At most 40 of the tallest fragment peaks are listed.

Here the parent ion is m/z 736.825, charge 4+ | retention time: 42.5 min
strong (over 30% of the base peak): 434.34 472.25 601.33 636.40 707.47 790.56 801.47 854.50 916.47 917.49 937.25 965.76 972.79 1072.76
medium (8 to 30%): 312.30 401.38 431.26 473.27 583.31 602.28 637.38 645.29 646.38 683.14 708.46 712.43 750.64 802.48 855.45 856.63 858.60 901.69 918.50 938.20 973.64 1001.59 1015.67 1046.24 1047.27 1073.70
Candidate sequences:
#1 [iTRAQ8plex]-ESDAM[Oxidation]FAAERAPDW[Dioxidation]VDAEEC[Carbamidomethyl]HR: highly likely, 85%
Mods: an iTRAQ 8-plex tag on the N-terminus, oxidation on M5, dioxidation on W14 and carbamidomethylation on C20
Formula: C115[13C]7H182N35[15N]O45S2
Bond coverage: 14 of 21
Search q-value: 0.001
Measured neutral mass: 2943.271 Da
Stretches of unproven order: S2-D3, E9-A11, P12-W14, A17-E18, H21-R22
Labelled peaks:
| m/z | ion |
|---|---|
| 312.30 | y2 |
| 472.25 | y3 |
| 601.33 | y4 |
| 801.47 | y6 |
| 401.38 | y6^2 |
| 916.47 | y7 |
| 901.69 | y14^2 |
| 937.25 | y15^2 |
| 972.79 | y16^2 |
| 1046.24 | y17^2 |
| 434.34 | b1 |
| 636.40 | b3 |
| 707.47 | b4 |
| 854.50 | b5 |
| 1001.59 | b6 |
| 750.64 | b11^2 |
| 965.76 | b14^2 |
| 1072.76 | b16^2 |
| 583.31 | y4-H2O |
| 712.43 | y5-H2O |
| 473.27 | y3 isotope |
| 602.28 | y4 isotope |
| 637.38 | b3 isotope |
| 708.46 | b4 isotope |
| 802.48 | y6 isotope |
| 855.45 | b5 isotope |
| 917.49 | y7 isotope |

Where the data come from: organism=Rattus rattus. Recorded for this sample: material: INS-1E insulinoma cells; strain: INS-1E. For digestion, trypsin was used. Measured on LTQ Orbitrap Velos (CID). MS2 resolution: low (0.5 m/z tolerance).